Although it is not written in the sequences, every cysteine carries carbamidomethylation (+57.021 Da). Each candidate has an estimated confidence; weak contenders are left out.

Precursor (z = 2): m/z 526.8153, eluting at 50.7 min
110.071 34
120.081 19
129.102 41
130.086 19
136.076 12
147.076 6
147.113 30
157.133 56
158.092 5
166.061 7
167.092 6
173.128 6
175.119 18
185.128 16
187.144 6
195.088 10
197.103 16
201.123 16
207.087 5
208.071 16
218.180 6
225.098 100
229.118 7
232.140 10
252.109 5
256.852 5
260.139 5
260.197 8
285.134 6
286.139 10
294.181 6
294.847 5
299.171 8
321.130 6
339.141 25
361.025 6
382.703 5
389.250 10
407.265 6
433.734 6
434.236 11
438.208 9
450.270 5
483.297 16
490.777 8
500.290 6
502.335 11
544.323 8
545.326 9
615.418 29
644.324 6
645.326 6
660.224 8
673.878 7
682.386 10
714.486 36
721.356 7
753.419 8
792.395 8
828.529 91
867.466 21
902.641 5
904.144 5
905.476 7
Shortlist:
1. SHNVLLTLR 99%
Calculated monoisotopic mass: 1051.6138 Da; Precursor error: +2.1 ppm; Explained intensity: 45%; Backbone bonds with an ion: 7 of 8; Source protein: HIT-like domain (A0A0F7SGT9); Residues: 265-273; Taxon: Phaffia rhodozyma; Measured neutral mass: 1051.616 Da; Order taken from the database: T7-L8
Assignments: 110.071 imm. H; 158.092 y1-NH3; 175.119 y1; 197.103 a2; 207.087 b2-H2O; 225.098 b2; 252.109 int HN; 321.130 b3-H2O; 339.141 b3; 389.250 y3; 438.208 b4; 483.297 y8++; 502.335 y4; 615.418 y5; 714.486 y6; 828.529 y7

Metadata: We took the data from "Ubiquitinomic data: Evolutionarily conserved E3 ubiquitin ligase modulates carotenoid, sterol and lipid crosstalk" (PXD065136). Sample from Phaffia rhodozyma. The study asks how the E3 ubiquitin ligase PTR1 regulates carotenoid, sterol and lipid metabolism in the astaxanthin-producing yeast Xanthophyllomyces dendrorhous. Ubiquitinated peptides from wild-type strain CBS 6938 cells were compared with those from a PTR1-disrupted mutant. Sample conditions: strain: CBS 6938; material: cells; time: 12 h culture; extract: K-ε-GG ubiquitin remnant peptide enrichment. Protease for the digest: trypsin. Acquisition details: instrument Q Exactive HF-X, fragmentation HCD.